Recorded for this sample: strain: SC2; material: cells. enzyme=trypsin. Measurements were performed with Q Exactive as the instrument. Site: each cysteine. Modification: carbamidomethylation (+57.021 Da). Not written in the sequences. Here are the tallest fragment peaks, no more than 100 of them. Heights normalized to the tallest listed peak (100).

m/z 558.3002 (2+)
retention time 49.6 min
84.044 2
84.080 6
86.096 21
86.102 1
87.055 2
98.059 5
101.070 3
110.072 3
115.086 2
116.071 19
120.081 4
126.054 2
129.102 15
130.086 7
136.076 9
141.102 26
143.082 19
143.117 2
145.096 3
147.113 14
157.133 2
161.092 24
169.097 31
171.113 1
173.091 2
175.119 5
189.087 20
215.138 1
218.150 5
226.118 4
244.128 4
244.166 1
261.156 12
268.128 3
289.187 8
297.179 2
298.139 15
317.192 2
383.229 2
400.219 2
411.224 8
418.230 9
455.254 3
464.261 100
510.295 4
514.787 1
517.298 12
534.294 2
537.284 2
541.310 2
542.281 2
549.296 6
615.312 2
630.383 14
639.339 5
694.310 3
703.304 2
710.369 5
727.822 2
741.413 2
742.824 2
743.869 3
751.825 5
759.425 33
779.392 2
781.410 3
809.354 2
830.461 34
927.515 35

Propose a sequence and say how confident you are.
1) STPAELVEAAK | 0.99

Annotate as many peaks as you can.
84.044 Imm-E-H2O
84.080 Imm-K-NH3
86.096 Imm-L/I
115.086 int. AA-CO
129.102 y(1)-H2O
130.086 y(1)-NH3
141.102 int. PA-CO
143.082 int. AA
147.113 y(1)
161.092 a(2)
169.097 int. PA
189.087 b(2)
218.150 y(2)
268.128 b(3)-H2O
289.187 y(3)
298.139 int. PAE
400.219 y(4)-H2O
411.224 int. PAEL
418.230 y(4)
455.254 y(9)-H2O++
464.261 y(9)++
510.295 int. PAELV
514.787 y(10)++
517.298 y(5)
549.296 p-H2O++
630.383 y(6)
639.339 int. PAELVE
741.413 y(7)-H2O
759.425 y(7)
830.461 y(8)
927.515 y(9)

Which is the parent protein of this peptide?
Methylmalonyl-CoA mutase (LMG27198_00650, A0A9W6LQ01, Methylocystis echinoides), residues 565 to 575 (not unique: other genes encoding it, 2).

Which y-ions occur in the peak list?
y1, y2, y3, y4, y5, y6, y7, y8, y9 and y10.

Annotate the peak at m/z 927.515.
That's y(9) at m/z 927.515, in other words the last 9 residues (PAELVEAAK), charge 1+.

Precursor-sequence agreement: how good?
Calculated m/z: 558.3008; error: -1.0 ppm.